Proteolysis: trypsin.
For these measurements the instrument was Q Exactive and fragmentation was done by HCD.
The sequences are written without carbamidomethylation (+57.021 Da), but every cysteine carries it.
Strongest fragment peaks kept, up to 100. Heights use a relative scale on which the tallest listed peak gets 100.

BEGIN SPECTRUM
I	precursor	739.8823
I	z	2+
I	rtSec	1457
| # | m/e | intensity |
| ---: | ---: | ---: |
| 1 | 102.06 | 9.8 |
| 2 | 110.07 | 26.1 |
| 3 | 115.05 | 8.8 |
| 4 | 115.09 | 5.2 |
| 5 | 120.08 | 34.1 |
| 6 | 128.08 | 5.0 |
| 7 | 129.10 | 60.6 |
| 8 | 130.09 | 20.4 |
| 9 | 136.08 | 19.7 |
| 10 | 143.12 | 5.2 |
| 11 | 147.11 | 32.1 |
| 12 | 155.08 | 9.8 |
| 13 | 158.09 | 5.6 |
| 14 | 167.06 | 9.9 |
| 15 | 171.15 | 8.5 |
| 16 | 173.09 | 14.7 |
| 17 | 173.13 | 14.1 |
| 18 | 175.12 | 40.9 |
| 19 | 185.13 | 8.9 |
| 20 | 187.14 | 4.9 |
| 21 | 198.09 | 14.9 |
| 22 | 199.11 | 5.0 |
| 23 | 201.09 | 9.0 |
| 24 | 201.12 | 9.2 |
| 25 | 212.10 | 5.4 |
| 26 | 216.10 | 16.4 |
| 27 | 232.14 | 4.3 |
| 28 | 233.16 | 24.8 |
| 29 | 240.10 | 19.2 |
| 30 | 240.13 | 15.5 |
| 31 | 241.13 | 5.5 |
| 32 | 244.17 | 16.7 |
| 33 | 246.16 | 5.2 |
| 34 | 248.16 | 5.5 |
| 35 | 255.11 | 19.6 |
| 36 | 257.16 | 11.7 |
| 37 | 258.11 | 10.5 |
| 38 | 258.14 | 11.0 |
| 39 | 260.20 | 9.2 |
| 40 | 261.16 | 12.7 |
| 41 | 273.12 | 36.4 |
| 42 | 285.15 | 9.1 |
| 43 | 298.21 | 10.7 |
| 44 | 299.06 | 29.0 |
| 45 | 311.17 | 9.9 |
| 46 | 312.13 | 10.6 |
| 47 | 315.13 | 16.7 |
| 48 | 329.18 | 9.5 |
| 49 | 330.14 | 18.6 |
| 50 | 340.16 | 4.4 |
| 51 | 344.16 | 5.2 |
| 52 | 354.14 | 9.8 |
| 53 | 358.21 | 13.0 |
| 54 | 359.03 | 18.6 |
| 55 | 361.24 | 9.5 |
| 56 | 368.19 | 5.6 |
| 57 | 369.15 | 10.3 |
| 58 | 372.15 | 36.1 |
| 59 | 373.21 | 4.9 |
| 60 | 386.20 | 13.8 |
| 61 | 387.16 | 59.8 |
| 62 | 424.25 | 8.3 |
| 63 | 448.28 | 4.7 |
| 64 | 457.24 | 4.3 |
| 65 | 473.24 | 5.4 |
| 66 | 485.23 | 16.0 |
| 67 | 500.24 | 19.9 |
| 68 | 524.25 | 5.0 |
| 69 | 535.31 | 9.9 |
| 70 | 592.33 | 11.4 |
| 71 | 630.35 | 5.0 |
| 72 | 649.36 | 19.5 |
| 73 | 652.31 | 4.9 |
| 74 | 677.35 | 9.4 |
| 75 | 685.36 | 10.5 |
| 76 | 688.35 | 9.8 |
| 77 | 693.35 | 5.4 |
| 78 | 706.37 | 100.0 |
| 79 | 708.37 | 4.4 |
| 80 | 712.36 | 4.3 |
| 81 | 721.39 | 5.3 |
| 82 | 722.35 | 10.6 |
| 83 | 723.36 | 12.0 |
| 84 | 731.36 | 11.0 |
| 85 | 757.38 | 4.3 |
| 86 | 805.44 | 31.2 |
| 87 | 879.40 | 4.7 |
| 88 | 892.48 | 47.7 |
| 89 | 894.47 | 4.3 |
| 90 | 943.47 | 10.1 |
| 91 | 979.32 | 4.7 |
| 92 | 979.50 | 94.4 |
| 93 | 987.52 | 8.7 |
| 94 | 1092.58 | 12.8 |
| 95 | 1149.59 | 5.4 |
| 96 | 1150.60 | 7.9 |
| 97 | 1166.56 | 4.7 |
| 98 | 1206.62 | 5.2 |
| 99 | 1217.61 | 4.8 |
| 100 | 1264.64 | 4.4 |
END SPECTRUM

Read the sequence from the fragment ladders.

The precursor appears at m/z 739.8823 with charge 2+; its neutral mass is 1477.750 Da.

The y ladder begins at 19.018 (water plus a proton) and is read from the C-terminus:
y1 147.11: +128.09 = K
y2 260.20: +113.09 = L/I
y3 361.24: +101.04 = T
y4 448.28: +87.04 = S
y5 535.31: +87.03 = S
y6 592.33: +57.02 = G
y7 649.36: +57.03 = G
y8 706.37: +57.01 = G
y9 805.44: +99.07 = V
y10 892.48: +87.04 = S
y11 979.50: +87.02 = S
y12 1092.58: +113.08 = L/I
y13 1149.59: +57.01 = G
y14 1206.62: +57.03 = G
Delta mass, final y ion to intact peptide (MH+): 272.14 = an open gap

The b ions, taken from the N-terminus, build up from a proton (1.007):
b(n) 115.05: +114.04 = tentatively N, or G + G
b(n) 216.10: +101.05 = T
b(n) 273.12: +57.02 = G
b(n) 330.14: +57.02 = G
b(n) 387.16: +57.02 = G
b(n) 500.24: +113.08 = L/I

From these steps alone: [114.04]TGGGLSSVGGGSSTLK. Leu and Ile weigh the same, so both are written L.

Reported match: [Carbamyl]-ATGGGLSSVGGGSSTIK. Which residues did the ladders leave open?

114.04: [Carbamyl]-A, 114.043 by calculation
The peptide's calculated mass is 1477.737 Da.

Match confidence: 90%
Annotation:
mz,ion
147.11,y1
260.20,y2
361.24,y3
448.28,y4
535.31,y5
592.33,y6
649.36,y7
706.37,y8
805.44,y9
892.48,y10
979.50,y11
1092.58,y12
1149.59,y13
1206.62,y14
115.05,b1
216.10,b2
273.12,b3
330.14,b4
387.16,b5
500.24,b6
129.10,y1-H2O
130.09,y1-NH3
688.35,y8-H2O
198.09,b2-H2O
255.11,b3-H2O
312.13,b4-H2O
369.15,b5-H2O
731.36,precursor-NH3²⁺
173.13,int(LS-CO)
201.12,int(LS)
240.13,int(GLS-H2O)
258.14,int(GLS)
285.15,int(GGGL)